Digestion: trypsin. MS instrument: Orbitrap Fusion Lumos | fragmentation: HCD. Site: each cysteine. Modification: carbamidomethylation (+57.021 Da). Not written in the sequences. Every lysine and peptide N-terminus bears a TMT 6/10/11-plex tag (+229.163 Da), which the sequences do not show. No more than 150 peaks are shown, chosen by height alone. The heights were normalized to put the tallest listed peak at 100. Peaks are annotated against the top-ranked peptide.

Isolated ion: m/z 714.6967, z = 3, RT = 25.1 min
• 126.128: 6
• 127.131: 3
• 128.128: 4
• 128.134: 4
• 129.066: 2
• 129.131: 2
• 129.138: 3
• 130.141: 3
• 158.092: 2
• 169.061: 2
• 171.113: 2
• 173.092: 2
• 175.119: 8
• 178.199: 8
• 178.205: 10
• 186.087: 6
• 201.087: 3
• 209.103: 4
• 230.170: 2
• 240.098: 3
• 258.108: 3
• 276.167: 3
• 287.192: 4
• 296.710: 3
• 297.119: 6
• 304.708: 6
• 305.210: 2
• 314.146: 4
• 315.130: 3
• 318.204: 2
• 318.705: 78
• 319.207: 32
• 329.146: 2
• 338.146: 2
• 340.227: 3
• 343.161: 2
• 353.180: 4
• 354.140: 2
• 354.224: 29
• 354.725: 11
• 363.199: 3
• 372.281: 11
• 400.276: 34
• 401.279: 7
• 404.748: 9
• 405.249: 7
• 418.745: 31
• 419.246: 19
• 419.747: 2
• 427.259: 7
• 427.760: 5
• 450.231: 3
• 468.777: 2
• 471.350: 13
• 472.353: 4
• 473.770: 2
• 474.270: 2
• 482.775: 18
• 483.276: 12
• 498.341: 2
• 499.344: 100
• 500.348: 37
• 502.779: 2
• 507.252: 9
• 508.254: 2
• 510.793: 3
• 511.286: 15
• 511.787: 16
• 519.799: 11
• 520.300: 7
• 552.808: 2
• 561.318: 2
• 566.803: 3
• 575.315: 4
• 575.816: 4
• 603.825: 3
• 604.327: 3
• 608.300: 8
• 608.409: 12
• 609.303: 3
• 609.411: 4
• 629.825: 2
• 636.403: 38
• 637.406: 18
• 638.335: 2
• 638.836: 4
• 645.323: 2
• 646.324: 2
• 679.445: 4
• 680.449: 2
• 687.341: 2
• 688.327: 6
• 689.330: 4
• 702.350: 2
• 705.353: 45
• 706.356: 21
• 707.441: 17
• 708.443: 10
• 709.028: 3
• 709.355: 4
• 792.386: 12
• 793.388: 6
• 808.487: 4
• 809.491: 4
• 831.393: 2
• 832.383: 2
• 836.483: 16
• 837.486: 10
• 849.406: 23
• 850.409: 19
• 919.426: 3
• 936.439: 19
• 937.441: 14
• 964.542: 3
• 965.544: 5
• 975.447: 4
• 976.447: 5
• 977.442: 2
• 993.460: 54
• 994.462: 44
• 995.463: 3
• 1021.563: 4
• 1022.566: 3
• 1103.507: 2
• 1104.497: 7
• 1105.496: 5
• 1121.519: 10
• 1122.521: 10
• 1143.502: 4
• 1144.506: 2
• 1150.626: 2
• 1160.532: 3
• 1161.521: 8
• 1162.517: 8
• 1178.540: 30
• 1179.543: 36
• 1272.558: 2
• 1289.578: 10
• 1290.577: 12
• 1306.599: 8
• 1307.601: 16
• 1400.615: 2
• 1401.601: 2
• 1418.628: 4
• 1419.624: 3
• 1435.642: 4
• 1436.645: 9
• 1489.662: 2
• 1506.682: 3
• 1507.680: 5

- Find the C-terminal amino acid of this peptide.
  Arginine, i.e. R.

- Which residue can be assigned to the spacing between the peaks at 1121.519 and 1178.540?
  Between the peaks lies a gap of 57.021, matching glycine (G), for which the residue mass is 57.021.

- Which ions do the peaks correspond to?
  126.128	reporter ion
127.131	reporter ion
128.128	reporter ion
128.134	reporter ion
129.131	reporter ion
129.138	reporter ion
130.141	reporter ion
158.092	y1-NH3
173.092	internal AE-CO
175.119	y1
186.087	internal QG
201.087	internal AE
209.103	internal HA
230.170	intact tag
240.098	internal EQ-H2O
258.108	internal EQ
276.167	y2
287.192	b1
297.119	internal EQG-H2O
314.146	internal QGQ
315.130	internal EQG
318.705	b4++
319.207	b4++ M+1
329.146	internal AEQ
338.146	internal HAE
343.161	internal GSPT
353.180	y7++
354.224	b5++
354.725	b5++ M+1
363.199	y3
372.281	a2
400.276	b2
401.279	b2 M+1
418.745	b6++
419.246	b6++ M+1
419.747	b6++ M+2
450.231	y4
471.350	a3
472.353	a3 M+1
473.770	b7-H2O++
474.270	b7-H2O++ M+1
482.775	b7++
483.276	b7++ M+1
499.344	b3
500.348	b3 M+1
507.252	y5
508.254	y5 M+1
511.286	b8++
511.787	b8++ M+1
566.803	b9-NH3++
575.315	b9++
575.816	b9++ M+1
603.825	b10++
604.327	b10++ M+1
608.300	y6
608.409	a4
609.303	y6 M+1
609.411	a4 M+1
636.403	b4
637.406	b4 M+1
638.335	b11-H2O++
679.445	a5
680.449	a5 M+1
687.341	y7-H2O
688.327	y7-NH3
689.330	y7-NH3 M+1
705.353	y7
706.356	y7 M+1
707.441	b5
708.443	b5 M+1
792.386	y8
793.388	y8 M+1
808.487	a6
809.491	a6 M+1
831.393	y9-H2O
832.383	y9-NH3
836.483	b6
837.486	b6 M+1
849.406	y9
850.409	y9 M+1
936.439	y10
937.441	y10 M+1
964.542	b7
975.447	y11-H2O
976.447	y11-H2O M+1
977.442	y11-H2O M+2
993.460	y11
994.462	y11 M+1
995.463	y11 M+2
1021.563	b8
1022.566	b8 M+1
1103.507	y12-H2O
1104.497	y12-NH3
1105.496	y12-NH3 M+1
1121.519	y12
1122.521	y12 M+1
1160.532	y13-H2O
1161.521	y13-NH3
1162.517	y13-NH3 M+1
1178.540	y13
1179.543	y13 M+1
1289.578	y14-NH3
1290.577	y14-NH3 M+1
1306.599	y14
1435.642	y15
1489.662	y16-NH3
1506.682	y16
1507.680	y16 M+1

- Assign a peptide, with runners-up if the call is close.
  GLVHAEQGQGSGSPTGSSTR
Confidence: high
Alternative assignments: n/a

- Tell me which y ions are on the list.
  y1, y2, y3, y4, y5, y6, y7, y8, y9, y10, y11, y12, y13, y14, y15 and y16.